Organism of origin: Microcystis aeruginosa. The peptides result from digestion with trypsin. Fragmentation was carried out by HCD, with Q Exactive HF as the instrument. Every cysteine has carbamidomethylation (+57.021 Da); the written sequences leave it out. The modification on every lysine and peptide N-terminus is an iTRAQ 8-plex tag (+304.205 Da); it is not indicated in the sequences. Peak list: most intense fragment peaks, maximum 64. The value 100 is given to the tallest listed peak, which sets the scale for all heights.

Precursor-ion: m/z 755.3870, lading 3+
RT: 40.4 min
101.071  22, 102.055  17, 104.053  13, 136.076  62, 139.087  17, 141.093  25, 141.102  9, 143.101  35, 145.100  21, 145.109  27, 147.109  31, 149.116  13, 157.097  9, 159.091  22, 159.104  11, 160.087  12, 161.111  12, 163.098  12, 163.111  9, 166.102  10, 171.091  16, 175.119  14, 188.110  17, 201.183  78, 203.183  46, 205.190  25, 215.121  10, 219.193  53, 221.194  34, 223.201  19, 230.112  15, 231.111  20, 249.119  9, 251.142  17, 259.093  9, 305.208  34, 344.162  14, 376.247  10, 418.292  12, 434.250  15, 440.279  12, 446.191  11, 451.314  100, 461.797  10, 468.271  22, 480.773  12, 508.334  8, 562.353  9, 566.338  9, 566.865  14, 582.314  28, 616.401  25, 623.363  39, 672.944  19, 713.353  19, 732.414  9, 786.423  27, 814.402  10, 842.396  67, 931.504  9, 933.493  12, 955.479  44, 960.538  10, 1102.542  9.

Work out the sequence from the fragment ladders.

Precursor m/z 755.3870 at 3+ works out to 2263.139 Da neutral mass.

Series: y; read from: C-terminus; start: water plus a proton (19.018):
y1 451.314: +432.296 = K(+304.21)
y2 566.338: +115.024 = D
y3 623.363: +57.025 = G
y4 786.423: +163.060 = Y
y5 933.493: +147.070 = F
What remains between the final y ion and the whole peptide (MH+)? 1330.65 = a gap, left open

Here is the b series, read from the N-terminus and starting from a proton (1.007):
b1 468.271: +467.264 = Y with the terminal +304.21
b2 582.314: +114.043 = N
b3 713.353: +131.039 = M
b4 842.396: +129.043 = E
b5 955.479: +113.083 = L/I
b6 1102.542: +147.063 = F

b 1102.542 plus y 933.493 differs from the neutral mass plus two protons by 229.12 = a mass that would fit Q + T

These singly charged ions give only part of the sequence: YNMELF[229.12 Da]FYGDK. Leu and Ile weigh the same, so both are written L.

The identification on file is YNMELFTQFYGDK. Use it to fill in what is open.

TQ weighs 229.106, for the gap of 229.12.
Its calculated mass is 2263.144 Da, and the precursor gives 2263.139.

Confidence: 99%
Ions assigned: y1 (451.31) | y2 (566.34) | y3 (623.36) | y4 (786.42) | y5 (933.49) | b1 (468.27) | b2 (582.31) | b3 (713.35) | b4 (842.40) | b5 (955.48) | b6 (1102.54) | a1 (440.28) | a4 (814.40) | imm. Q (101.07) | imm. E (102.06) | imm. M (104.05) | imm. Y (136.08) | whole tag (305.21)